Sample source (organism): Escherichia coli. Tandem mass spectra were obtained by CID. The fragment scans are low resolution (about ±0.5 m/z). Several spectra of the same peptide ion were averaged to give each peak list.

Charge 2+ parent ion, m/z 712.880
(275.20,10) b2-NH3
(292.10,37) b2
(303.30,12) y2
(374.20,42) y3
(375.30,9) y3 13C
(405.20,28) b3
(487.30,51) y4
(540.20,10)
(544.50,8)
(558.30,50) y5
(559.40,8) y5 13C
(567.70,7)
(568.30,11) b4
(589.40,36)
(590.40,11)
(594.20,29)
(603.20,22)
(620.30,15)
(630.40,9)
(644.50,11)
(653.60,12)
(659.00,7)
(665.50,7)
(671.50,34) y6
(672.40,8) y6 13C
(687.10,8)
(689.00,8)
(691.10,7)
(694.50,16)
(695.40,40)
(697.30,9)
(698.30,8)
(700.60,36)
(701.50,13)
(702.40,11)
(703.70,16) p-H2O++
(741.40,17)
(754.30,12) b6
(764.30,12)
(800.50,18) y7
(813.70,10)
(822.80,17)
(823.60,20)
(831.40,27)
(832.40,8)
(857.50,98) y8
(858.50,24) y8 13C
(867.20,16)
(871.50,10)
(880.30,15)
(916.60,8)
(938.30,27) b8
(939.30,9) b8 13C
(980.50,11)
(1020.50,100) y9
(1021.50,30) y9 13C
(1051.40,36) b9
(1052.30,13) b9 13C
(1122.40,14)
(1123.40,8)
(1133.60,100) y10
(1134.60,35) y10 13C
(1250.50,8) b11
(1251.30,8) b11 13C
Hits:
1. YQLYGELALAQR 0.99
Modified residues: none; Elemental formula: C65H101N17O19; Matched intensity: 61%; Taxon: Escherichia coli; Stretches of unproven order: Y1-Q2